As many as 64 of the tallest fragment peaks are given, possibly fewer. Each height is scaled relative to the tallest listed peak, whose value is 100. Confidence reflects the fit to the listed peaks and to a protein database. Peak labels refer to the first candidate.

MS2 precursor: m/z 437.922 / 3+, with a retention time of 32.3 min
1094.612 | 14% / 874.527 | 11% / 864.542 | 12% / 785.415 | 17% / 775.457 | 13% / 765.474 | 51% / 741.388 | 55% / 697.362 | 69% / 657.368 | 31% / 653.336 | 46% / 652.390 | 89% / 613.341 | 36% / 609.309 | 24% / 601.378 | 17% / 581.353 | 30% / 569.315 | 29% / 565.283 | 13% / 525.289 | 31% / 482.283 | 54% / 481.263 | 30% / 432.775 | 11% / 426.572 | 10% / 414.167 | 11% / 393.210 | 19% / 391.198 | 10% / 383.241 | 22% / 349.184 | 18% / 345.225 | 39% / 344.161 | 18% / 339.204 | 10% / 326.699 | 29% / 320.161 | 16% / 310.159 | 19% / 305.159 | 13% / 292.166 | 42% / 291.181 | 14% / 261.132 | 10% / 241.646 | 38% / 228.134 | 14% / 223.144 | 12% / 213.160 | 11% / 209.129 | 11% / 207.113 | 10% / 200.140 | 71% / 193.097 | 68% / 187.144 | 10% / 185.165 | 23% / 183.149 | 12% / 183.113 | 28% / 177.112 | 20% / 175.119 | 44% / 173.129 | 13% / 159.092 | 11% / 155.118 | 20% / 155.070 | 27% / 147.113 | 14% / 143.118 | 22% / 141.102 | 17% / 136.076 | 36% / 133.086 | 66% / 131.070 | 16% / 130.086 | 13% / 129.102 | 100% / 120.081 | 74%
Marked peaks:
175.12,y1
345.23,y3
482.28,y4
241.65,y4^2
581.35,y5
291.18,y5^2
652.39,y6
326.70,y6^2
765.47,y7
383.24,y7^2
864.54,y8
432.78,y8^2
136.08,imm. Y
Rank 1: [Carbamidomethyl]-NLYVIAVHGIR
How sure: 55%

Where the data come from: The material is from Drosophila melanogaster. Conditions of this sample: material: ovary; genotype: transgenic Zucchini-TurboID; treatment: bait: Zucchini-TurboID; extract: streptavidin-enriched biotinylated peptides. The peptides come from proteins digested with trypsin. Spectra were recorded on Orbitrap Eclipse using HCD fragmentation.